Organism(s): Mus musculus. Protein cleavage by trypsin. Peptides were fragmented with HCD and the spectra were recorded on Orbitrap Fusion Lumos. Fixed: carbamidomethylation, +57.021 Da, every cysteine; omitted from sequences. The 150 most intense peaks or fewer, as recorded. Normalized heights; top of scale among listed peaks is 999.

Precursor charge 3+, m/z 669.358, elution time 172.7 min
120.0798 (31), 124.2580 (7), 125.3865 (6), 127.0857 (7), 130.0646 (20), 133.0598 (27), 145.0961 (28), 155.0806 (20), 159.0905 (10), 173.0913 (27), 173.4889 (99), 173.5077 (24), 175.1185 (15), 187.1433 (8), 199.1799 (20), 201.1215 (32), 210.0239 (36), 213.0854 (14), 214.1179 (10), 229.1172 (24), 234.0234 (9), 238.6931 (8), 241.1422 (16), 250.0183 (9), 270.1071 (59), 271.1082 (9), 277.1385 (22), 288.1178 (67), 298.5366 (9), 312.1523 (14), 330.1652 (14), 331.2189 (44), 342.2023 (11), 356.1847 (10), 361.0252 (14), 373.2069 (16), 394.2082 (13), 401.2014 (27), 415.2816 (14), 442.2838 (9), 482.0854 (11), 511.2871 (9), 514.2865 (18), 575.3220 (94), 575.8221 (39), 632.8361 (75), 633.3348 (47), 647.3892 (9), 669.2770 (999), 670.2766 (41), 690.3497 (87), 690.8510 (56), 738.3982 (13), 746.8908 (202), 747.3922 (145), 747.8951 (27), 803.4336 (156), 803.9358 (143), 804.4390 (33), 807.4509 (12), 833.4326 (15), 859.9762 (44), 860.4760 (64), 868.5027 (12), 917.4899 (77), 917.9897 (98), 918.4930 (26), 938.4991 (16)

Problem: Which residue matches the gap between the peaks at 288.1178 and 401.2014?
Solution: With a residue mass of 113.0841, leucine or isoleucine (L/I) matches the gap of 113.0836.

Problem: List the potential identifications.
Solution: ATDLLLDDSLVSLFGN[Deamidated]RR
Probability correct: 95%
Competing matches: nothing close

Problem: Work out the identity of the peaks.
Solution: 175.1185 y1, 331.2189 y2, 575.3220 y10^2, 632.8361 y11^2, 690.3497 y12^2, 746.8908 y13^2, 803.4336 y14^2, 859.9762 y15^2, 917.4899 y16^2, 173.0913 b2, 288.1178 b3, 401.2014 b4, 514.2865 b5, 833.4326 y7-17, 155.0806 b2-18, 270.1071 b3-18, 145.0961 a2, 373.2069 a4, 201.1215 SL internal, 229.1172 DL internal, 312.1523 TDL-18 internal, 330.1652 TDL internal, 342.2023 DLL internal, 120.0798 imm(F), 271.1082 b3-18 isotope, 575.8221 y10^2 isotope, 633.3348 y11^2 isotope, 690.8510 y12^2 isotope, 747.3922 y13^2 isotope, 747.8951 y13^2 2nd isotope, 803.9358 y14^2 isotope, 804.4390 y14^2 2nd isotope, 860.4760 y15^2 isotope, 917.9897 y16^2 isotope, 918.4930 y16^2 2nd isotope

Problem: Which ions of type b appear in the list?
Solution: b2, b3, b4 and b5.

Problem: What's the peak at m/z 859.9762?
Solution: That peak, m/z 859.9762, is y15^2: the last 15 residues (LLLDDSLVSLFGNRR), charge 2+.

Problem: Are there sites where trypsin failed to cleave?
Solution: The peptide has 1, after R17.

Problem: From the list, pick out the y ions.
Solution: y1, y2, y10, y11, y12, y13, y14, y15 and y16.